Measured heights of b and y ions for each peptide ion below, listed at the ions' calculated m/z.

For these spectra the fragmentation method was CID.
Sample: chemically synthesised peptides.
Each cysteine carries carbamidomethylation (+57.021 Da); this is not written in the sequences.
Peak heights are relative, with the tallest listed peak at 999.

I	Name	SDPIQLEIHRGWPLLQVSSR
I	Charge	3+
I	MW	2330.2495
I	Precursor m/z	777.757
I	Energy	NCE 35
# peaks
262.151		6 <y2>
300.119		43 <b3>
345.201		5 <y6++>
349.183		26 <y3>
413.203		42 <b4>
448.251		42 <y4>
450.269		137 <y8++>
517.269		4 <b9++>
541.262		78 <b5>
543.309		22 <y9++>
576.310		128 <y5>
595.320		112 <b10++>
623.831		85 <b11++>
649.870		258 <y11++>
654.346		99 <b6>
689.394		117 <y6>
716.870		663 <b12++>
718.399		316 <y12++>
765.397		74 <b13++>
783.388		24 <b7>
802.478		73 <y7>
821.939		111 <b14++>
839.463		759 <y14++>
878.481		101 <b15++>
896.472		999 <b8>
899.531		890 <y8>
942.510		50 <b16++>
992.044		37 <b17++>
1033.531		63 <b9>
1035.560		36 <b18++>
1065.103		459 <y18++>
1085.610		34 <y9>
1142.632		139 <y10>
1189.632		6 <b10>
1246.654		14 <b11>
1298.733		8 <y11>
1432.733		38 <b12>
END

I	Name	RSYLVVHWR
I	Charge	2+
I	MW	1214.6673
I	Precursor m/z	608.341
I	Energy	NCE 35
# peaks
175.119		142 <y1>
244.140		36 <b2>
299.166		65 <y4++>
310.182		11 <b5++>
359.716		17 <b6++>
361.198		211 <y2>
405.243		53 <y6++>
407.204		41 <b3>
428.245		605 <b7++>
498.257		270 <y3>
520.288		129 <b4>
521.285		295 <b8++>
530.290		199 <y8++>
597.326		351 <y4>
619.356		226 <b5>
696.394		290 <y5>
718.425		730 <b6>
809.478		223 <y6>
855.484		999 <b7>
972.541		424 <y7>
1041.563		878 <b8>
1059.573		961 <y8>
END

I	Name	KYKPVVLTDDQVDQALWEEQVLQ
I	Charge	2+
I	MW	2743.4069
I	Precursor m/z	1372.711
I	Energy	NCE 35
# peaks
420.261		22 <b3>
487.287		19 <y4>
517.313		3 <b4>
616.330		63 <y5>
616.382		63 <b5>
644.351		13 <b11++>
715.450		98 <b6>
745.373		27 <y6>
751.398		9 <b13++>
815.428		6 <b14++>
828.534		115 <b7>
907.488		23 <b16++>
929.582		65 <b8>
931.452		91 <y7>
1000.528		43 <b17++>
1044.536		295 <y8>
1044.609		295 <b9>
1065.049		53 <b18++>
1115.573		24 <y9>
1129.571		109 <b19++>
1159.636		321 <b10>
1193.600		111 <b20++>
1227.132		53 <y21++>
1243.134		304 <b21++>
1243.632		999 <y10>
1287.694		92 <b11>
1308.663		64 <y22++>
1358.659		4 <y11>
1386.763		202 <b12>
1457.727		14 <y12>
1501.790		499 <b13>
1585.786		62 <y13>
1629.848		124 <b14>
1700.813		195 <y14>
1700.885		195 <b15>
1813.969		279 <b16>
1815.840		98 <y15>
1916.887		17 <y16>
2000.049		94 <b17>
END

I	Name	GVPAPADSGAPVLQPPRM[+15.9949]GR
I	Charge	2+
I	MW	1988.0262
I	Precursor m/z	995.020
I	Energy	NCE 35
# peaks
325.187		6 <b4>
379.176		3 <y3>
422.240		10 <b5>
493.277		3 <b6>
583.827		20 <y10++>
608.304		70 <b7>
619.345		22 <y11++>
632.330		22 <y5>
647.856		22 <y12++>
691.372		999 <y13++>
695.336		22 <b8>
729.382		95 <y6>
752.357		35 <b9>
784.404		10 <y15++>
823.394		48 <b10>
832.930		113 <y16++>
857.441		26 <y7>
868.449		13 <y17++>
879.454		20 <b18++>
907.965		21 <b19++>
916.975		119 <y18++>
920.447		27 <b11>
966.510		63 <y19++>
970.525		24 <y8>
1019.516		19 <b12>
1069.594		14 <y9>
1132.600		37 <b13>
1166.646		27 <y10>
1237.683		11 <y11>
1260.658		92 <b14>
1294.705		9 <y12>
1357.711		12 <b15>
1381.737		68 <y13>
1454.764		2 <b16>
1496.764		11 <y14>
1567.801		5 <y15>
1610.865		7 <b17>
1664.854		8 <y16>
1757.900		8 <b18>
1814.922		22 <b19>
1832.944		8 <y18>
END

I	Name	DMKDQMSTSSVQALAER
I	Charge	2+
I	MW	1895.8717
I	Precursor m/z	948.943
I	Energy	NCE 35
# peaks
304.162		29 <y2>
375.170		168 <b3>
375.199		168 <y3>
437.243		1 <y8++>
480.759		2 <y9++>
488.283		93 <y4>
490.197		104 <b4>
512.707		1 <b9++>
531.283		5 <y10++>
556.223		5 <b10++>
559.320		154 <y5>
605.758		2 <b11++>
618.255		57 <b5>
640.319		2 <y12++>
687.378		227 <y6>
704.348		4 <y13++>
705.305		15 <b13++>
749.296		159 <b6>
786.447		128 <y7>
797.366		2 <b15++>
825.909		377 <y15++>
836.328		67 <b7>
873.479		223 <y8>
891.430		999 <y16++>
937.375		49 <b8>
960.511		238 <y9>
1024.407		33 <b9>
1061.559		250 <y10>
1111.439		21 <b10>
1148.591		648 <y11>
1210.508		58 <b11>
1279.631		292 <y12>
1338.566		61 <b12>
1407.690		236 <y13>
1409.604		98 <b13>
1522.688		338 <b14>
1522.717		338 <y14>
1593.725		29 <b15>
1650.812		10 <y15>
1722.767		45 <b16>
END

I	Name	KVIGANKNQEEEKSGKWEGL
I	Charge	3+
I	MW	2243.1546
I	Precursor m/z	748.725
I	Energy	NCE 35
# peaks
228.171		10 <b2>
235.160		2 <b5++>
292.182		1 <b6++>
318.166		5 <y3>
341.255		43 <b3>
345.184		4 <y6++>
356.229		12 <b7++>
398.276		16 <b4>
413.251		8 <b8++>
469.313		48 <b5>
477.280		13 <b9++>
504.245		49 <y4>
517.269		29 <y9++>
541.801		31 <b10++>
581.791		34 <y10++>
583.356		44 <b6>
606.323		72 <b11++>
632.340		39 <y5>
646.312		22 <y11++>
670.844		89 <b12++>
689.362		89 <y6>
711.451		217 <b7>
734.891		93 <b13++>
767.363		46 <y13++>
776.394		187 <y7>
778.407		67 <b14++>
806.918		56 <b15++>
825.494		11 <b8>
831.410		54 <y14++>
870.966		211 <b16++>
888.432		96 <y15++>
904.489		104 <y8>
923.950		78 <y16++>
952.461		554 <y17++>
953.553		122 <b9>
964.005		133 <b17++>
1009.003		999 <y18++>
1028.526		46 <b18++>
1033.531		74 <y9>
1057.037		7 <b19++>
1058.537		379 <y19++>
1082.595		39 <b10>
1162.574		40 <y10>
1211.638		30 <b11>
1291.616		21 <y11>
1340.680		27 <b12>
1419.675		9 <y12>
1468.775		2 <b13>
1533.718		10 <y13>
1555.807		1 <b14>
1612.829		1 <b15>
1661.813		1 <y14>
1775.856		1 <y15>
END

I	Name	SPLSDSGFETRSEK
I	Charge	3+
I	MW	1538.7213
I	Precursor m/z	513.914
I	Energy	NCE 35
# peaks
147.113		1 <y1>
185.092		55 <b2>
260.148		1 <y4++>
276.155		2 <y2>
298.176		59 <b3>
310.672		34 <y5++>
363.187		4 <y3>
375.193		4 <y6++>
385.208		22 <b4>
448.727		11 <y7++>
477.238		22 <y8++>
500.235		31 <b5>
519.289		3 <y4>
520.754		91 <y9++>
578.267		215 <y10++>
587.267		4 <b6>
589.278		6 <b11++>
620.336		15 <y5>
621.784		819 <y11++>
632.794		3 <b12++>
644.289		5 <b7>
678.326		999 <y12++>
697.315		18 <b13++>
726.852		57 <y13++>
749.379		9 <y6>
791.357		4 <b8>
896.447		3 <y7>
920.400		6 <b9>
953.469		2 <y8>
1040.501		1 <y9>
1155.528		1 <y10>
1177.548		1 <b11>
END